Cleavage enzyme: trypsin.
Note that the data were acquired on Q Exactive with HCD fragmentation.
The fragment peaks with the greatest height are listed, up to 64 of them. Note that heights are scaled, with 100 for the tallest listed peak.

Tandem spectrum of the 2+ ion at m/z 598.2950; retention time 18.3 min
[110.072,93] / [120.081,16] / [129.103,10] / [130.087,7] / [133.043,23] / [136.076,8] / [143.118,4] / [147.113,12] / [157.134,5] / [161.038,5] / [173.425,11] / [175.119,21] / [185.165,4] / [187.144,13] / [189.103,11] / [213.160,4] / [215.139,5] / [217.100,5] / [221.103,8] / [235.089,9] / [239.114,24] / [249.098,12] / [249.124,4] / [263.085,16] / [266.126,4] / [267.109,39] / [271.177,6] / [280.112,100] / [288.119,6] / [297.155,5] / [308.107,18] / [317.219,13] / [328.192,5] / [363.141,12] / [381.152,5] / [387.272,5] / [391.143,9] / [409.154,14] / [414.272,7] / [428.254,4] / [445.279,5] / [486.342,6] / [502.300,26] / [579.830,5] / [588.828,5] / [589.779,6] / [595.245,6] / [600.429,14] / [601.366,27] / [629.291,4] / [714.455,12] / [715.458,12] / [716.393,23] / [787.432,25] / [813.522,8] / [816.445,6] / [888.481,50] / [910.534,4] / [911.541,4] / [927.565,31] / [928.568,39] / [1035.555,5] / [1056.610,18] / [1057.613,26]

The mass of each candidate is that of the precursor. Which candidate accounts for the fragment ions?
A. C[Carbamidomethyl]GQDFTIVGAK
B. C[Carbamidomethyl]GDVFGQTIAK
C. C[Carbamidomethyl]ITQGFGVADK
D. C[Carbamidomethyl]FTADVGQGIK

D.

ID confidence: 99%
Peak annotations:
* 120.08 = imm. F
* 129.10 = y1-H2O
* 130.09 = y1-NH3
* 133.04 = a1
* 147.11 = y1
* 249.12 = int. FT
* 280.11 = a2
* 288.12 = int. TAD
* 308.11 = b2
* 317.22 = y3
* 391.14 = b3-H2O
* 409.15 = b3
* 428.25 = y4-NH3
* 445.28 = y4
* 502.30 = y5
* 589.78 = prec-NH3++
* 601.37 = y6
* 716.39 = y7
* 787.43 = y8
* 888.48 = y9
* 1035.56 = y10